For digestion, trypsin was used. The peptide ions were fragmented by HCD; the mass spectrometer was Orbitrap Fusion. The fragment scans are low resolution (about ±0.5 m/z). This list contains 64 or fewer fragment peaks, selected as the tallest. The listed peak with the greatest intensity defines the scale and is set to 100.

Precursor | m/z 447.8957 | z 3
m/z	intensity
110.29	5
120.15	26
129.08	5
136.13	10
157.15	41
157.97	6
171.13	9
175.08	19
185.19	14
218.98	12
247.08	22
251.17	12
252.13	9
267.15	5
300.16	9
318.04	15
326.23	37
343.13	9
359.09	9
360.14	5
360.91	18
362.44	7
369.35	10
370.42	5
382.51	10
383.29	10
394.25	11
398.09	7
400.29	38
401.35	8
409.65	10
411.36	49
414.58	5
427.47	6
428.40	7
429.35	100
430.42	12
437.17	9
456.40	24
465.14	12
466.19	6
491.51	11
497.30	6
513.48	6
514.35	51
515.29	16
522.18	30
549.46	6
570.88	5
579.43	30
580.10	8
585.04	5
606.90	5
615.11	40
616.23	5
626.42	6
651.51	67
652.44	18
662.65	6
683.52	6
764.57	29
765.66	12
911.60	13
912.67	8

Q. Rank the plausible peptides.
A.
1. LADMFLHNPQR: 0.99

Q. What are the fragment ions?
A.
175.08 y1
400.29 y3
514.35 y4
651.51 y5
326.23 y5(2+)
764.57 y6
911.60 y7
456.40 y7(2+)
522.18 y8(2+)
579.43 y9(2+)
615.11 y10(2+)
185.19 b2
300.16 b3
497.30 y4-17
157.15 y1-18 or a2
120.15 Imm-F
401.35 y3 iso1
515.29 y4 iso1
652.44 y5 iso1
765.66 y6 iso1
912.67 y7 iso1